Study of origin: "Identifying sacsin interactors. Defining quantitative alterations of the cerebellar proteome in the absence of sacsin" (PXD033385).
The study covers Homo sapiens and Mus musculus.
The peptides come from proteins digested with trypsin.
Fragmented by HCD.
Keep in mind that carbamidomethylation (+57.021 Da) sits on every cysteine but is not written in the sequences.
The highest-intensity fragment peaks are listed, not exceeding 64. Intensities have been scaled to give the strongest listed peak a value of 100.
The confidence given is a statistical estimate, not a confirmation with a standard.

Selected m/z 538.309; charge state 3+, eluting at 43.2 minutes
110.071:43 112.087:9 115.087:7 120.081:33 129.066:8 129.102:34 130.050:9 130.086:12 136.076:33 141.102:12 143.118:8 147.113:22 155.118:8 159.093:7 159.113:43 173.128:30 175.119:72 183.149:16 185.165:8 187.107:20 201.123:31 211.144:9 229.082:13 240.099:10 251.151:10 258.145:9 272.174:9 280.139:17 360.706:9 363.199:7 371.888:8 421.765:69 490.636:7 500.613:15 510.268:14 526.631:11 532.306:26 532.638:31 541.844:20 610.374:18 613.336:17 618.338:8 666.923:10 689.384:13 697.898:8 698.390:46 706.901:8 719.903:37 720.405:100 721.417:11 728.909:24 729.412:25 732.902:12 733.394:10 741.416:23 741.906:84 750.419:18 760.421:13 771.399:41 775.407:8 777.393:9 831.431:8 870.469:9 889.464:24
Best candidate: LSGLERDVLAIRDR (90%)
Mods: none
Elemental formula: C68H121N23O22
Calculated mass: 1611.9057 Da
Cleavages seen: 6 of 13
Source protein: Spectrin beta chain, erythrocytic (Sptb, P15508)
Species: Mus musculus
Measured neutral mass: 1611.905 Da
Residues whose order the peaks leave open: L4-D7, L9-D13
Assignments: 175.119 is y(1), 421.765 is y(7)(2+), 706.901 is y(12)(2+), 750.419 is y(13)(2+), 500.613 is y(13)(3+), 201.123 is b(2), 258.145 is b(3), 771.399 is b(7), 870.469 is b(8), 719.903 is b(13)(2+), 613.336 is y(5)-NH3, 697.898 is y(12)-H2O(2+), 698.390 is y(12)-NH3(2+), 741.416 is y(13)-H2O(2+), 741.906 is y(13)-NH3(2+), 173.128 is a(2), 532.306 is prec-H2O(3+), 532.638 is prec-NH3(3+), 112.087 is R-NH3 immonium